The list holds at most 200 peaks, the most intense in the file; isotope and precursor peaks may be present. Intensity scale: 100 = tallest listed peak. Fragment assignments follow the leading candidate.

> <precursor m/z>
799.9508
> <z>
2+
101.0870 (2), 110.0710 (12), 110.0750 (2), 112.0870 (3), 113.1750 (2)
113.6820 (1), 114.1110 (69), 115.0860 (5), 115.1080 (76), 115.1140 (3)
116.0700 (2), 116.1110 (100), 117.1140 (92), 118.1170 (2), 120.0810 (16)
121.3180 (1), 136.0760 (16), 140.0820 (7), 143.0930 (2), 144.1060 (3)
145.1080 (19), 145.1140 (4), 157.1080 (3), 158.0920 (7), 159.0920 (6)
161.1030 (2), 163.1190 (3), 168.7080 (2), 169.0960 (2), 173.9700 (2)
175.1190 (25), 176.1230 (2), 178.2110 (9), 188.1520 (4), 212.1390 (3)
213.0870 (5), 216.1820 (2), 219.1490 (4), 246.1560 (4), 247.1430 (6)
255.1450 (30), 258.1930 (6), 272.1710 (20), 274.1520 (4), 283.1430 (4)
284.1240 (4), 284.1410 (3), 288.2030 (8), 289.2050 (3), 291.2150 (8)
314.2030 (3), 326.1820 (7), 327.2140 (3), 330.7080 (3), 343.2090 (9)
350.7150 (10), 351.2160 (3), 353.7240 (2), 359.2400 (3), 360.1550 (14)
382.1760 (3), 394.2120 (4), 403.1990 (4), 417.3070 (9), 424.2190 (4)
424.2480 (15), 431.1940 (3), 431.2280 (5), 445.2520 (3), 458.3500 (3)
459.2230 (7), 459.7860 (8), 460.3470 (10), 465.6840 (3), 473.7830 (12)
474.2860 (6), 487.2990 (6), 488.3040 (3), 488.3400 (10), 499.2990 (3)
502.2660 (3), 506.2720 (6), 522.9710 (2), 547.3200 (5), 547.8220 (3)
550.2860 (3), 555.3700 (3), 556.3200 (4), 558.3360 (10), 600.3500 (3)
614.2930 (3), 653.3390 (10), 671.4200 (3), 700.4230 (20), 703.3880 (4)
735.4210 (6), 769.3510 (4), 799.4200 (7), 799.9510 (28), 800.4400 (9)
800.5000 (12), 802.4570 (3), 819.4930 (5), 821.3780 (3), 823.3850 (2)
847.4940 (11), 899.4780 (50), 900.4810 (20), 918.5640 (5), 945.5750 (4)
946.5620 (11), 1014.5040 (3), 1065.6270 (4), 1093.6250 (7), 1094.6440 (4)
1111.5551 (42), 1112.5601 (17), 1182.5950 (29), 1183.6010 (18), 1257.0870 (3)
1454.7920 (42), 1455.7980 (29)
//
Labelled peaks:
y1 +R 175.1190
y2 +P 272.1710
y3 +A 343.2090
y4 +Y 506.2720
y5 +F 653.3390
y7 +FV 899.4780
y8 +D 1014.5040
y9 +P 1111.5551
y10 +A 1182.5950
b1 +(itraq4)-K(itraq4) 417.3070
b2 +A 488.3400
b4 +PD 700.4230
b5 +F 847.4940
b5²⁺ 424.2480
b6 +V 946.5620
b6²⁺ 473.7830
b7 +F 1093.6250
b7²⁺ 547.3200
y1-H2O 157.1080
y1-NH3 158.0920
y2-NH3 255.1450
y3-NH3 326.1820
a2 460.3470
a5 819.4930
a6 918.5640
a7 1065.6270
parent²⁺ 799.9510
internal AP 169.0960
internal PD 213.0870
internal FV-CO 219.1490
internal FV 247.1430
internal APD 284.1240
internal PDF 360.1550
internal FYA 382.1760
internal FVF 394.2120
internal APDF 431.1940
internal PDFV 459.2230
internal PDFVFY 769.3510
imm(R-NH3) 112.0870
imm(F) 120.0810
imm(Y) 136.0760
whole tag 145.1080
reporter 114.1110
reporter 115.1080
reporter 115.1140
reporter 116.1110
reporter 117.1140
reporter isotope 118.1170
y1 isotope 176.1230
b6²⁺ isotope 474.2860
b7²⁺ isotope 547.8220
y7 isotope 900.4810
y9 isotope 1112.5601
y10 isotope 1183.6010
ID: (itraq4)-K(itraq4)APDFVFYAPR (99%)
Modified residues: an iTRAQ 4-plex tag on the N-terminus and an iTRAQ 4-plex tag on K1 | Elemental formula: C72[13C]6H115N17[15N]2O17 | Monoisotopic mass: 1597.8860 Da | Mass error: +0.6 ppm | Bond coverage: 10 of 10 | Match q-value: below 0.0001

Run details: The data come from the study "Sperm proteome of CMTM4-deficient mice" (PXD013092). Taxon: Mus musculus. Sample details: material: sperm; itraq mix: Cmtm4 knockout and wild type. Digestion enzyme: trypsin. For these measurements the instrument was Q Exactive.